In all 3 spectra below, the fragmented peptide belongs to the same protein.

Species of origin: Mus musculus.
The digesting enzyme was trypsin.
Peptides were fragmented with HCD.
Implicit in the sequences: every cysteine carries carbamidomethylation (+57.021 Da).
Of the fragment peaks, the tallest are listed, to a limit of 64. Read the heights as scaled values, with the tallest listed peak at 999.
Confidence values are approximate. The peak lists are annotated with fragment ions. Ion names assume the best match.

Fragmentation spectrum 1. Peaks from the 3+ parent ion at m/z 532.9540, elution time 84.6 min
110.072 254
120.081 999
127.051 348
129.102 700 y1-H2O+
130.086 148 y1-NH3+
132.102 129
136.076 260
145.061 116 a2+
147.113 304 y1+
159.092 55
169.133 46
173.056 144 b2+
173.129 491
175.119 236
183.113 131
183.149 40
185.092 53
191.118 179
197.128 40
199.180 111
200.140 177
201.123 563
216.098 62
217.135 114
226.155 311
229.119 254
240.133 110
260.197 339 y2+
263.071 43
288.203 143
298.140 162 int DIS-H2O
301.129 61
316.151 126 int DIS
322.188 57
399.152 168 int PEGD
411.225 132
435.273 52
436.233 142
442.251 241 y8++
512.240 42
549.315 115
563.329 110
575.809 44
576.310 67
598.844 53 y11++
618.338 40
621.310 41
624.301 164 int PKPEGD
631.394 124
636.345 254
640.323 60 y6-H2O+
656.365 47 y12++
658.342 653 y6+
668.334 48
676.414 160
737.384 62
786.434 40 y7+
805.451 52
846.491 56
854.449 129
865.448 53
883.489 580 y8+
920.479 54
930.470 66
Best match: GDLDISIPKPEGDLK, probability 99%

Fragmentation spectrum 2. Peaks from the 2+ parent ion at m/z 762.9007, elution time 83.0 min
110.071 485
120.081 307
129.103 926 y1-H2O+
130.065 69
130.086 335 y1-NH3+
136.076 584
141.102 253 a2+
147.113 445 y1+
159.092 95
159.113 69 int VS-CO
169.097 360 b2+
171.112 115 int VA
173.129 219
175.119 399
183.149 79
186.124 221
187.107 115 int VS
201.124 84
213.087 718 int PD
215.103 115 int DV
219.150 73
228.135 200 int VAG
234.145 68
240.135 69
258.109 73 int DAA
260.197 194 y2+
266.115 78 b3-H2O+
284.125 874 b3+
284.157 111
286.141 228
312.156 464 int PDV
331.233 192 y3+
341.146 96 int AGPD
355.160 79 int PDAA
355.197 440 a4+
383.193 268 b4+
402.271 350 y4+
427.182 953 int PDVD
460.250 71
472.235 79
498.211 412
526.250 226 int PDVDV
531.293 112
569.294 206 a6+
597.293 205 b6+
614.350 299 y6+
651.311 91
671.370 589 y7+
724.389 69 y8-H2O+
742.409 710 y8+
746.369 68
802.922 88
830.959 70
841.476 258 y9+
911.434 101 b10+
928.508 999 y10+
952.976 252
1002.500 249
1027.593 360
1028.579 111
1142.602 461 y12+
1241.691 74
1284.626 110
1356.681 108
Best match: APDVDVSVAGPDAALK, probability 99%

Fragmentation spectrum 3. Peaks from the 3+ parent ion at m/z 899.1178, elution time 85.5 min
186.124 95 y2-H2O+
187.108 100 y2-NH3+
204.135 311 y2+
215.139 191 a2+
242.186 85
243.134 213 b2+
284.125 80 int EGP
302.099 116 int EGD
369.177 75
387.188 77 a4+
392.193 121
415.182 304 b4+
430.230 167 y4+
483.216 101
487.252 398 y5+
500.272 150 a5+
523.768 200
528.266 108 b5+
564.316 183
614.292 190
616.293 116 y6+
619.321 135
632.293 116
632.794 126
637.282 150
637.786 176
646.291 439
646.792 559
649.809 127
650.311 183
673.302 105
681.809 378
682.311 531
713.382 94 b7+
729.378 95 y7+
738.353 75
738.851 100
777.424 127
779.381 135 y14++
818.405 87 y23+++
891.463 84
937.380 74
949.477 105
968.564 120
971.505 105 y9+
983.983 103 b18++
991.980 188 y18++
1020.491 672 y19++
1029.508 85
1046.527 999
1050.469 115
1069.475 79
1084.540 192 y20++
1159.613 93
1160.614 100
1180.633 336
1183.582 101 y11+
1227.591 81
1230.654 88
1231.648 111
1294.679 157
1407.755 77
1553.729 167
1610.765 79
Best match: LEGDLKGPNVDMSRPDIEIEGPEGK, probability 99%

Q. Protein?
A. AHNAK nucleoprotein (Ahnak, E9Q616).